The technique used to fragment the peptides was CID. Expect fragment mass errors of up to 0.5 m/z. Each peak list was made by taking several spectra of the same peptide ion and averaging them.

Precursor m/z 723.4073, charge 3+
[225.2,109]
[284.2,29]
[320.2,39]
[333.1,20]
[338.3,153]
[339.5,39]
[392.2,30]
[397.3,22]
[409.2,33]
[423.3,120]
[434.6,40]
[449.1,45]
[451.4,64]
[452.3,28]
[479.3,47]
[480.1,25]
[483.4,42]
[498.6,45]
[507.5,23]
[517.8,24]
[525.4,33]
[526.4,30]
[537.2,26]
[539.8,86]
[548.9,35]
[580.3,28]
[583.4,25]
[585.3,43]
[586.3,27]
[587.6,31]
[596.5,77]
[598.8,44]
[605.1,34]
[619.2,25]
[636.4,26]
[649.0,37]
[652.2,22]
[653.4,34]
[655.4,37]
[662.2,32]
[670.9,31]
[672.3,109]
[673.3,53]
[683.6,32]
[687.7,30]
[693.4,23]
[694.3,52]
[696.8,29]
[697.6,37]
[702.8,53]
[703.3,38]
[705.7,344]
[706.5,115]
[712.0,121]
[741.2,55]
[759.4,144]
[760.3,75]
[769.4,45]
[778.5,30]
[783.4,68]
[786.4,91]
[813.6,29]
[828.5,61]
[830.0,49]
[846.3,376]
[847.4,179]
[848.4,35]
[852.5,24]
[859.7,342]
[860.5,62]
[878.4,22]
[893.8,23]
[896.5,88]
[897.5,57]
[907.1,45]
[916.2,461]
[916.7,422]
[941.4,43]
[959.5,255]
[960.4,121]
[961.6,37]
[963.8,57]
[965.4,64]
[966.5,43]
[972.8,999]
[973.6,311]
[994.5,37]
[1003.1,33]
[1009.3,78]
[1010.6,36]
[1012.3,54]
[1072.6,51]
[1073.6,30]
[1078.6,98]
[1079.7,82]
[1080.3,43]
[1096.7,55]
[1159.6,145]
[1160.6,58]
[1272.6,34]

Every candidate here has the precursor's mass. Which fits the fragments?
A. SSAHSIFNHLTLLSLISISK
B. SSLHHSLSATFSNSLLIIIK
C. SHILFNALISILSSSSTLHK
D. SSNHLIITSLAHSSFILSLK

Answer: C
Ion types: b and y; matched: 6 for A, 3 for B, 36 for C and 3 for D.

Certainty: confident, 99%
Annotation: 972.8 (y18^2+), 916.2 (y17^2+), 846.3 (y8), 705.7 (b13^2+), 859.7 (y16^2+), 959.5 (y9), 847.4 (y8 isotope), 338.3 (b3), 1159.6 (y11), 759.4 (y7), 960.4 (y9 isotope), 423.3 (a4), 225.2 (b2), 672.3 (y6), 1078.6 (b10-H2O), 786.4 (y15^2+), 896.5 (b8), 539.8 (b10-H2O^2+), 1079.7 (b10-H2O isotope), 760.3 (y7 isotope), 783.4 (b7), 1160.6 (y11 isotope), 897.5 (b8 isotope), 1096.7 (b10), 673.3 (y6 isotope), 1072.6 (y10), 585.3 (y5), 320.2 (b3-H2O), 1272.6 (y12), 1073.6 (y10 isotope), 284.2 (y2), 693.4 (y13^2+), 397.3 (y3)